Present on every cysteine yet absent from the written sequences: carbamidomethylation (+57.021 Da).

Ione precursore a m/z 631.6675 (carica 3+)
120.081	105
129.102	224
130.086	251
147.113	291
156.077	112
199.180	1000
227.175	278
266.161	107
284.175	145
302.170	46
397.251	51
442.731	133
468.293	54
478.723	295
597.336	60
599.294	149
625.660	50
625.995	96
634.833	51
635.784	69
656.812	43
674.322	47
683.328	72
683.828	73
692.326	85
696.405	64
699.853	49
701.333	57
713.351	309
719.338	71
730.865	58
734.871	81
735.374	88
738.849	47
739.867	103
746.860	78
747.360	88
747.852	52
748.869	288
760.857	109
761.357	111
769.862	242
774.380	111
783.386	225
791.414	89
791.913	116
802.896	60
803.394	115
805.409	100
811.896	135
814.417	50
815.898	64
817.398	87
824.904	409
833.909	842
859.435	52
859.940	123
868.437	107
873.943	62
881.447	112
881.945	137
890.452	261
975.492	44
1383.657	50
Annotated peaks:
147.11	y1+
284.18	y2+
397.25	y3+
468.29	y4+
597.34	y5+
696.41	y6+
683.33	y11++
739.87	y12++
783.39	y13++
833.91	y14++
890.45	y15++
227.18	b2+
873.94	b15++
129.10	y1-H2O+
130.09	y1-NH3+
266.16	y2-H2O+
674.32	y11-H2O++
730.87	y12-H2O++
774.38	y13-H2O++
824.90	y14-H2O++
881.45	y15-H2O++
881.95	y15-NH3++
199.18	a2+
625.66	parent-H2O+++
626.00	parent-NH3+++
302.17	LTS internal
120.08	F immonium
683.83	y11++ 13C
Top candidate: LLTSLFQDLQVEALHK with a potassium ion in place of a proton (+37.956 Da); the site is not settled [strong]
Neutral mass: 1891.981 Da

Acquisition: The sample was digested using trypsin. Recorded with HCD fragmentation (instrument: Orbitrap Exploris 480).